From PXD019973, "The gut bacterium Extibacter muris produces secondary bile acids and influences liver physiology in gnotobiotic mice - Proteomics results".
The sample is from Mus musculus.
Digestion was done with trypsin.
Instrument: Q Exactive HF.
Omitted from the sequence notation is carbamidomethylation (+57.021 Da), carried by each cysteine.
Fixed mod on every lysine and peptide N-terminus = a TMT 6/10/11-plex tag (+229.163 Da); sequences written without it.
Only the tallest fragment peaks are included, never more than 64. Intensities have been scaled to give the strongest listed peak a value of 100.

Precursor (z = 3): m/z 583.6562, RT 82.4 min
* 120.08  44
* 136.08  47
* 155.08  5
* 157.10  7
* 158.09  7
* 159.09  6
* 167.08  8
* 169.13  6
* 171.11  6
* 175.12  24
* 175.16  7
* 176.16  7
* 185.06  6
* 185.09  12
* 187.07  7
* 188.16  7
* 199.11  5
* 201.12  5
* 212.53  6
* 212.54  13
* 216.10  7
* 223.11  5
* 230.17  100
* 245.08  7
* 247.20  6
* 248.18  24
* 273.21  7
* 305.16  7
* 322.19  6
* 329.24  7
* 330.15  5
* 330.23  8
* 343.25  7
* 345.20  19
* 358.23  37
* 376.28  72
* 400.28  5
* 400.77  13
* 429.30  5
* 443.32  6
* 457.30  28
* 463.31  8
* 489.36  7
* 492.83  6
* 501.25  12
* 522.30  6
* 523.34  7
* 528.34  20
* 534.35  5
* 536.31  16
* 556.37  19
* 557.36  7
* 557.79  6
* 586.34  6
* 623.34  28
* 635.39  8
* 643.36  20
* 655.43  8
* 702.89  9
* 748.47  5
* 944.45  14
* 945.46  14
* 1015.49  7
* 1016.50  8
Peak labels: 175.12 is y1, 322.19 is y2, 522.30 is y4, 635.39 is y5, 748.47 is y6, 702.89 is y11 2+, 345.20 is b1, 501.25 is b6 2+, 557.79 is b7 2+, 158.09 is y1-NH3, 305.16 is y2-NH3, 120.08 is imm(F), 230.17 is cleaved tag
Leading candidate: N[Deamidated]NREEQIISLFR [secure, 99%]
Formula: C73[13C]4H126N21[15N]O24
Theoretical neutral mass: 1747.9420 Da
Error: +2.7 ppm
Bonds covered: 6 of 11
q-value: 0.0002
Protein: Endoribonuclease LACTB2 (Lactb2, Q99KR3)
Protein positions: 218-229
Precursor neutral mass: 1747.947 Da
Residues whose order the peaks leave open: N2-Q6, S9-L10